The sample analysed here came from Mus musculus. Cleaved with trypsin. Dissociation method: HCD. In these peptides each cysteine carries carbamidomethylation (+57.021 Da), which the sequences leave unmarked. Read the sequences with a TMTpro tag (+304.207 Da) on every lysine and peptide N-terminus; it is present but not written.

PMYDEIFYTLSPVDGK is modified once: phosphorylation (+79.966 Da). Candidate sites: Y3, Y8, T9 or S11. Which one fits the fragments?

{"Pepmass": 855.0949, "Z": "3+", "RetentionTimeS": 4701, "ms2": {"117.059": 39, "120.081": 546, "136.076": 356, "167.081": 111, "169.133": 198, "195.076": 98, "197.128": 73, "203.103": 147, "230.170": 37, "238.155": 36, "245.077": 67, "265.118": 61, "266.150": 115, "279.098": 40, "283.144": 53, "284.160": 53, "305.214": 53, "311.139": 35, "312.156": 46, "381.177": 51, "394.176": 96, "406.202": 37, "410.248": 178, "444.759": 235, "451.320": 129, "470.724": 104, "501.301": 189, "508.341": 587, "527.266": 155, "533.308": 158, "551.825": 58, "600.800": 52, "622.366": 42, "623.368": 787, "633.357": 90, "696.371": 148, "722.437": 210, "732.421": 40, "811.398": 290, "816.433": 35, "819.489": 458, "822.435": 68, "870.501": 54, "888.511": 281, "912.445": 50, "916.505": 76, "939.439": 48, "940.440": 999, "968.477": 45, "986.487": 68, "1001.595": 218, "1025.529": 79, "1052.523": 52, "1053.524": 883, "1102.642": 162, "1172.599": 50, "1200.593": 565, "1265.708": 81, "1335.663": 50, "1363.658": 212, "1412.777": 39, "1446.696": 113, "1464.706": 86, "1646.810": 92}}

Placement on S11 fits y6 at 986.487 and b9 at 1464.706; placement on T9 does not. Placement on S11 fits y6 at 986.487 and b9 at 1464.706; placement on Y8 does not. b5 at 940.440, b6 at 1053.524 and b7 at 1200.593 can be explained by S11 but not by Y3. The modification is assigned to S11: PMYDEIFYTLS[Phospho]PVDGK.

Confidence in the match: secure
Matched peaks: 120.08 imm(F); 136.08 imm(Y); 169.13 int. PV-CO; 197.13 int. PV; 245.08 int. DE; 265.12 int. YT; 279.10 int. YD; 283.14 int. FY-CO; 305.21 cleaved tag; 311.14 int. FY; 312.16 int. PVD; 410.25 y5++; 444.76 y6-H3PO4++; 451.32 y1; 501.30 y7-H3PO4++; 508.34 y2; 533.31 b2; 551.83 y8-H3PO4++; 623.37 y3; 633.36 y9-H3PO4++; 696.37 b3; 722.44 y4; 811.40 b4; 819.49 y5; 822.44 precursor-H3PO4+++; 888.51 y6-H3PO4; 912.45 a5; 940.44 b5; 968.48 y6-H2O; 986.49 y6; 1001.60 y7-H3PO4; 1025.53 a6; 1053.52 b6; 1102.64 y8-H3PO4; 1172.60 a7; 1200.59 b7; 1265.71 y9-H3PO4; 1335.66 a8; 1363.66 b8; 1412.78 y10-H3PO4; 1446.70 b9-H2O; 1464.71 b9; 1646.81 b11-H3PO4